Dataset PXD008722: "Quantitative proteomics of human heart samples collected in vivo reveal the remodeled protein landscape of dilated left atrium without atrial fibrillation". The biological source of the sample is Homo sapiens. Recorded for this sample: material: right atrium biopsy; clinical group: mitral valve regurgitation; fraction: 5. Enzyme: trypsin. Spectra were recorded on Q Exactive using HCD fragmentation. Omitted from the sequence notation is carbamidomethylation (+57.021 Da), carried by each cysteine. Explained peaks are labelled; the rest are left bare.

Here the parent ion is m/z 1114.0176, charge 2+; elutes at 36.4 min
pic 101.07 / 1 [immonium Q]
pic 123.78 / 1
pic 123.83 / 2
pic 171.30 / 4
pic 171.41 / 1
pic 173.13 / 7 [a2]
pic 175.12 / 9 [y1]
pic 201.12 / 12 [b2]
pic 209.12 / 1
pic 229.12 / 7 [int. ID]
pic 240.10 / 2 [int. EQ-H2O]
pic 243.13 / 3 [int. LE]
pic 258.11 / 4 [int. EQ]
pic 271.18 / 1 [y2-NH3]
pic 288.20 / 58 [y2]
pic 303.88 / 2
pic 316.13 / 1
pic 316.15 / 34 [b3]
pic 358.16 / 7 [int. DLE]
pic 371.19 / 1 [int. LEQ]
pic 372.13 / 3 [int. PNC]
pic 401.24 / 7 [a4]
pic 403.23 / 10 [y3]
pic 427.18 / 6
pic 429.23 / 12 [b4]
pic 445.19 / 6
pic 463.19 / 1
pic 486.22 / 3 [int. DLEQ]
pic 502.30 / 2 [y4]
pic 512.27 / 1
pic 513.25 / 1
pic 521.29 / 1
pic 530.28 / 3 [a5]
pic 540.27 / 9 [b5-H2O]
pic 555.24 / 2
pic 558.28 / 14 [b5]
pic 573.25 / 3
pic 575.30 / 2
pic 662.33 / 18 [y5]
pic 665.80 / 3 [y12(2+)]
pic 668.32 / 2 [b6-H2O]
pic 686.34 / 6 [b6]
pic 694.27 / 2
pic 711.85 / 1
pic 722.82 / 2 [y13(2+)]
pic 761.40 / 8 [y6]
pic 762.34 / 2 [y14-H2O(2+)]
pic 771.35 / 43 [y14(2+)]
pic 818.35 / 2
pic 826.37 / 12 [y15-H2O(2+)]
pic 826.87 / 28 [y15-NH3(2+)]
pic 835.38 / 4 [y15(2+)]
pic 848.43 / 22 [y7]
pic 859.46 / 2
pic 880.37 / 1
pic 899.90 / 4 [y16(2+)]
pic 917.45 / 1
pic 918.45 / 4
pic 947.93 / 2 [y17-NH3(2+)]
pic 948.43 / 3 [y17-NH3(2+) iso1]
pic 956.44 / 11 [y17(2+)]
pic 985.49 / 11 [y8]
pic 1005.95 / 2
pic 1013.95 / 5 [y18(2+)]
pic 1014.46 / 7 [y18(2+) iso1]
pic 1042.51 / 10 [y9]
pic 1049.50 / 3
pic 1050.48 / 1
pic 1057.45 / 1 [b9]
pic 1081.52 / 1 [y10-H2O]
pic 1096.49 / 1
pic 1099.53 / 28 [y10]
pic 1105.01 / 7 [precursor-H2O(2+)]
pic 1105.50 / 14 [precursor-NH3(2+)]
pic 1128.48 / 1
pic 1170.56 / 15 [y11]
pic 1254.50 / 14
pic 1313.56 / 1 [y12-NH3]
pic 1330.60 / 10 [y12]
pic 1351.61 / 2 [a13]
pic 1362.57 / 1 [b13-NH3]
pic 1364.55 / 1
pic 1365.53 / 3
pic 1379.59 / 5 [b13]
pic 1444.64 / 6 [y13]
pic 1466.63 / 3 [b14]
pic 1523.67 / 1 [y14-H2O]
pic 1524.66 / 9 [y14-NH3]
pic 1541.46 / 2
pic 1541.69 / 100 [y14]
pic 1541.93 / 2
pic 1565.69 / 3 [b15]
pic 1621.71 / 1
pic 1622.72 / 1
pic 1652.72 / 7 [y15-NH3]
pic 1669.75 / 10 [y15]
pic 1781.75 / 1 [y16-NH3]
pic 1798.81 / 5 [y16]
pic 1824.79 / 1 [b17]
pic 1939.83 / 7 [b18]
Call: SIDLEQPNCAGGHSVCVDLR - almost certain, 99%
Theoretical neutral mass: 2226.0158 Da
Mass error: +2.2 ppm
Explained intensity: 89%
Bonds covered: 18 of 19
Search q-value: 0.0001
Protein: Integrin alpha-7 (ITGA7, Q13683)
Residues: 531-550
Protein's organism: Homo sapiens
Observed mass: 2226.021 Da
Stretches of unproven order: S1-I2